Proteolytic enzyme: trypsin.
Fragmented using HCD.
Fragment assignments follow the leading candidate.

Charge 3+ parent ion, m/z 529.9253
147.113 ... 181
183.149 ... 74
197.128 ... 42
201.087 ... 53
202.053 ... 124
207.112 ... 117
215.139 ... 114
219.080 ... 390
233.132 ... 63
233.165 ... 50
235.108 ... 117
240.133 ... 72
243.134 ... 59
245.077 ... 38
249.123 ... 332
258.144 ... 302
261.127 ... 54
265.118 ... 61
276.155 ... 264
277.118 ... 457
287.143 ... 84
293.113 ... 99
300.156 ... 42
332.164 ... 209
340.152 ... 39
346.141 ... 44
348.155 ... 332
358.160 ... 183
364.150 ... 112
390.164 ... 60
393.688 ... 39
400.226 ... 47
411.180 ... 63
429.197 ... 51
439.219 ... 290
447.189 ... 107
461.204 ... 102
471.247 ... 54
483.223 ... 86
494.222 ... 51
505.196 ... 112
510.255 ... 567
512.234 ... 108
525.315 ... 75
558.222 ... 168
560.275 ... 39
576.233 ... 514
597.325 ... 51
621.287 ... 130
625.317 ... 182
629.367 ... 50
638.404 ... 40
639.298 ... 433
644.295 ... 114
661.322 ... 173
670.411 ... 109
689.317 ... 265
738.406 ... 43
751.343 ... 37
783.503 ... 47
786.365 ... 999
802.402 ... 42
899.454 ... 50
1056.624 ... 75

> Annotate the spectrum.
y1 at 147.113; int EA at 201.087; int AY-CO at 207.112; int IE-CO at 215.139; b2 at 219.080; int M(+15.99)I-CO at 233.132; int AY at 235.108; int IE at 243.134; int ED at 245.077; int FE-CO at 249.123; y2-H2O at 258.144; int M(+15.99)I at 261.127; int YE-CO at 265.118; y2 at 276.155; int FE at 277.118; int YE at 293.113; b3 at 332.164; int IED-H2O at 340.152; int EAY-H2O at 346.141; int FEA at 348.155; int IED at 358.160; int EAY at 364.150; y6++ at 393.688; y3 at 439.219; b4 at 461.204; int IEDL at 471.247; int M(+15.99)IED at 505.196; y4 at 510.255; b5-CH4SO at 512.234; b5-H2O at 558.222; b5 at 576.233; y5-H2O at 621.287; b6-CH4SO at 625.317; y5 at 639.298; a6 at 661.322; b6 at 689.317; b7-CH4SO at 738.406; y6 at 786.365; b7 at 802.402; y7 at 899.454

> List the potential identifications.
1. AM(+15.99)IEDLIFEAYEK, near certain, 99%